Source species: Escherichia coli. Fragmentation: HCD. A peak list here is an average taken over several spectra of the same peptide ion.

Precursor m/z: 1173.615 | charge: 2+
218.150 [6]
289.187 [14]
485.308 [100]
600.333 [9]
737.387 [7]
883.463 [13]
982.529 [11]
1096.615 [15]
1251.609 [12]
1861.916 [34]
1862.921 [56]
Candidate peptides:
- GNDDRLLVVIGPC(+57.02)SIHDPVAAK, probability 0.90
Formula: C101H168N30O32S; Theoretical neutral mass: 2345.2162 Da; Share of listed intensity explained: 95%; Bond coverage: 8 of 21; Order not fixed by the main ion series: G1-V8, G11-I15, P18-V19, A21-K22
Peak annotations:
- 485.31: y5
- 1862.92: b17 13C
- 1861.92: b17
- 289.19: y3
- 883.46: b8
- 1251.61: y12
- 982.53: b9
- 600.33: y6
- 737.39: y7
- 218.15: y2